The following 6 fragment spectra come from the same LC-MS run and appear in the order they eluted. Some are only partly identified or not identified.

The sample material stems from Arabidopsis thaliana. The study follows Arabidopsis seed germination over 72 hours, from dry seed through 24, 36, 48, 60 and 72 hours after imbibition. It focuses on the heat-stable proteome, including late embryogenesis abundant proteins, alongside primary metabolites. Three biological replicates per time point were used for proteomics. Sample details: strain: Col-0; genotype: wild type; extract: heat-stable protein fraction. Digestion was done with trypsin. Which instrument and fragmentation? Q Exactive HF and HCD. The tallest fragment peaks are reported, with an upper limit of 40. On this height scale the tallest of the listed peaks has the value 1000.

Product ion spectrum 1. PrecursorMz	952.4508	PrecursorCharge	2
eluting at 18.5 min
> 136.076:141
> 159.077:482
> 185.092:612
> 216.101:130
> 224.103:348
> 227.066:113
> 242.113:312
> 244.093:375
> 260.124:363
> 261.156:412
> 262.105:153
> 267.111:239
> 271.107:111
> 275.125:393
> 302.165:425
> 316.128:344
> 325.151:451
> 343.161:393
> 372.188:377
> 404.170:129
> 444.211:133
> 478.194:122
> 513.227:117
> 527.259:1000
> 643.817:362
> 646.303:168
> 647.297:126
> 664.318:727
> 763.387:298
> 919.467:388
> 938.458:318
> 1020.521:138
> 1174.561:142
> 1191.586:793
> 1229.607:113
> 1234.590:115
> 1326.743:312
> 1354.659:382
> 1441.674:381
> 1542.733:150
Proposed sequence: TGTTTSYGNTGVVHHENK selected as M+1, high
Neutral mass: 1902.887 Da (M+1 peak)
Residues the ladder does not order: T1-G2, G8-N9, G11-V12, H15-E16, N17-K18
Assigned peaks:
y2 261.156
y4 527.259
y5 664.318
y6 763.387
y8 919.467
y9 1020.521
y11 1191.586
y12 1354.659
y13 1441.674
y14 1542.733
b2 159.077
b3 260.124
y3-H2O 372.188
y5-H2O 646.303
y5-NH3 647.297
y11-NH3 1174.561
b3-H2O 242.113
b4-H2O 343.161
b5-H2O 444.211
int(EN) 244.093
int(HE) 267.111
int(HH) 275.125
int(HHE) 404.170
immonium Y 136.076

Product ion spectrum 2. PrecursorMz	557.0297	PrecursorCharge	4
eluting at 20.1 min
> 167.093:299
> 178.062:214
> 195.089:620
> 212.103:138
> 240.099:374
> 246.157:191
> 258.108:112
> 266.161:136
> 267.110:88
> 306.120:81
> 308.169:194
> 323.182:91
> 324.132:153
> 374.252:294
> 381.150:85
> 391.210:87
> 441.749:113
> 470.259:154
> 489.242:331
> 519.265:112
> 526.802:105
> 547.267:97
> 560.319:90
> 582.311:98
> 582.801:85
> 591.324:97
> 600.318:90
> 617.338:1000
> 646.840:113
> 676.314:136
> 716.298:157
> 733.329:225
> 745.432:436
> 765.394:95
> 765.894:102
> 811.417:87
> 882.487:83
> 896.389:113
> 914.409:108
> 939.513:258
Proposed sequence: EQLGHEGYQEIGHKGGEARK selected as M+2, high
Neutral mass: 2224.090 Da (M+2 peak)
Residues the ladder does not order: E1-Q2, L3-E6, G7-Y8, G16-E17, A18-K20
Assigned peaks:
y3 374.252
y5 560.319
y6 617.338
y7 745.432
y8 882.487
y8++ 441.749
y9 939.513
y9++ 470.259
y10++ 526.802
y11++ 591.324
y14++ 765.394
b2 258.108
b8 914.409
y11-H2O++ 582.311
y12-NH3++ 646.840
b2-H2O 240.099
b5-H2O 547.267
b7-H2O 733.329
b8-H2O 896.389
int(GH-CO) 167.093
int(GH) 195.089
int(HK) 266.161
int(HE) 267.110
int(GHE-H2O) 306.120
int(GHK) 323.182
int(GHE) 324.132
int(GHEG) 381.150
y14++ M+1 765.894

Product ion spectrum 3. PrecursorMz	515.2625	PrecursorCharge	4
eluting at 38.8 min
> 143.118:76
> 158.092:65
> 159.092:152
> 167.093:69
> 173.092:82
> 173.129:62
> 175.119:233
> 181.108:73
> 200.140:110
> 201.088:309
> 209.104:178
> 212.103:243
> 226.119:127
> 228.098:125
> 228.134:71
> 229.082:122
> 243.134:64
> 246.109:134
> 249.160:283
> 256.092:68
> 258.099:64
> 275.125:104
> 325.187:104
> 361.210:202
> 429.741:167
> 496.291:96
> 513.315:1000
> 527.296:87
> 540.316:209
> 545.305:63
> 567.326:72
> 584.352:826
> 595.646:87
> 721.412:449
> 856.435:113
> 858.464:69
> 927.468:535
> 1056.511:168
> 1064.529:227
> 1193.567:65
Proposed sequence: (cam)-SEAGRIEVWDHHAPQLR, low
Neutral mass: 2057.021 Da
Assigned peaks:
y1 175.119
y4 513.315
y5 584.352
y6 721.412
y6++ 361.210
y7 858.464
y7++ 429.741
y15+++ 595.646
y1-NH3 158.092
y4-NH3 496.291
y5-NH3 567.326
b2-H2O 256.092
a2 246.109
int(EA-CO) 173.092
int(HA-CO) 181.108
int(EA) 201.088
int(HA) 209.104
int(PQ) 226.119
int(IE) 243.134
int(HH) 275.125
immonium W 159.092

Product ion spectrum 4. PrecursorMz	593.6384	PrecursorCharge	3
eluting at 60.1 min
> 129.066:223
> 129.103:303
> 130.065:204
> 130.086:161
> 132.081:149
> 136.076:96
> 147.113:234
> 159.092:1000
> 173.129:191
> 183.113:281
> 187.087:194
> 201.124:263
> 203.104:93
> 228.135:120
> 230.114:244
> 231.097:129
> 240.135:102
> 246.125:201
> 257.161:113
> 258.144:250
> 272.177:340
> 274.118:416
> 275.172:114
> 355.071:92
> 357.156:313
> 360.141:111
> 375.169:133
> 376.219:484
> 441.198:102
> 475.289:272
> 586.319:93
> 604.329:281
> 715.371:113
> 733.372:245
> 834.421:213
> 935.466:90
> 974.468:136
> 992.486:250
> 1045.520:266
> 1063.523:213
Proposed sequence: GAVTSWIAGTTEEVTQK selected as M+1, high
Neutral mass: 1777.893 Da (M+1 peak)
Residues the ladder does not order: G1-A2, T4-I7
Assigned peaks:
y1 147.113
y2 275.172
y3 376.219
y4 475.289
y5 604.329
y6 733.372
y7 834.421
y8 935.466
y9 992.486
y10 1063.523
b2 129.066
b3 228.135
b7 715.371
b11 1045.520
y1-H2O 129.103
y1-NH3 130.086
y2-H2O 257.161
y2-NH3 258.144
y5-H2O 586.319
y9-H2O 974.468
int(VT-CO) 173.129
int(VT-H2O) 183.113
int(VT) 201.124
int(TT) 203.104
int(TQ) 230.114
int(TE) 231.097
int(SW-CO) 246.125
int(SW) 274.118
int(TSW-H2O) 357.156
int(TEE) 360.141
int(TSW) 375.169
immonium W 159.092

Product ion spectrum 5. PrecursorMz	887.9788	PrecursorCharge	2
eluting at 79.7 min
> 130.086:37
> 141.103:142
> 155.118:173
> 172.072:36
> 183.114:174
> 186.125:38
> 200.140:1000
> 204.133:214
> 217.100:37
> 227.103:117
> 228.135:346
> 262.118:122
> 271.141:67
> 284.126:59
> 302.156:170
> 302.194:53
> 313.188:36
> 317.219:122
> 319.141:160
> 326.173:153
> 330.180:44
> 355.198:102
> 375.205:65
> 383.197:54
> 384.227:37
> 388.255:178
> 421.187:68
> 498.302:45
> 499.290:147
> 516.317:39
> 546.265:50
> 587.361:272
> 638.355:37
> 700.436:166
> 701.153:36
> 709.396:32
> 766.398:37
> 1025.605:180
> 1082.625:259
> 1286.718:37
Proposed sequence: no peptide assigned
Neutral mass: 1773.943 Da

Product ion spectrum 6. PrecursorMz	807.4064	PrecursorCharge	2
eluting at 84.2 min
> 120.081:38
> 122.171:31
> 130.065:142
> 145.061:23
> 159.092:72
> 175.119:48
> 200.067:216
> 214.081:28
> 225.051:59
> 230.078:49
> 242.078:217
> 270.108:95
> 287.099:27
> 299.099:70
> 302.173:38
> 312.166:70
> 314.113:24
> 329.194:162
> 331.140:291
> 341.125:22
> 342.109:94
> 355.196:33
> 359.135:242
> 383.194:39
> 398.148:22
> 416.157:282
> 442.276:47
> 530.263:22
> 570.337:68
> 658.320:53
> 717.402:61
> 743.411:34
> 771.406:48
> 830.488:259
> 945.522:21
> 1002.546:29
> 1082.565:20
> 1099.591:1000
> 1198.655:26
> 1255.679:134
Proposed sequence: (cam)-DWGVPGDLFGALPGR, very low; D(cam)WGVPGDLFGALPGR, very low
Neutral mass: 1612.798 Da
Assigned peaks (first sequence):
y1 175.119
y3 329.194
y4 442.276
y6 570.337
y7 717.402
y8 830.488
y9 945.522
y10 1002.546
y11 1099.591
y12 1198.655
y13 1255.679
b2 359.135
b3 416.157
y3-NH3 312.166
y11-NH3 1082.565
b2-H2O 341.125
b3-H2O 398.148
a1 145.061
a2 331.140
int(PGD) 270.108
int(PGDL) 383.194
int(PGDLF) 530.263
immonium F 120.081
immonium W 159.092